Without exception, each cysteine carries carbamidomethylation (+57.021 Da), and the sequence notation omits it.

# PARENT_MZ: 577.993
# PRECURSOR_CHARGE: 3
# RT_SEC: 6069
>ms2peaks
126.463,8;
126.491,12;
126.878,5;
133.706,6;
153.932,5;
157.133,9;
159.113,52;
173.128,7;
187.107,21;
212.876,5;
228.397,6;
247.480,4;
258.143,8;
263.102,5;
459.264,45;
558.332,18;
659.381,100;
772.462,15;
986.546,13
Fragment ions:
y4 459.264
y5 558.332
y6 659.381
y7 772.462
b2 187.107
b3 258.143
a2 159.113
internal DF 263.102
Peptide matches:
* SVAIDFLDVITVGQVR (confidence 90%)
Mods: none
Formula: C78H130N20O24
Calculated monoisotopic mass: 1730.9567 Da
Intensity explained: 77%
Bonds covered: 6 of 15
Source protein: protein disulfide-isomerase (SMACR_01494, A0A8S8ZG83)
Location: 182-197
Stretches of unproven order: S1-V2, I4-V9, G13-R16

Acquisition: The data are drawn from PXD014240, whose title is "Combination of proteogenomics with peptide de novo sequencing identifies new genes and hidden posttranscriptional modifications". The sample originates from Sordaria macrospora. The proteins were cleaved with trypsin.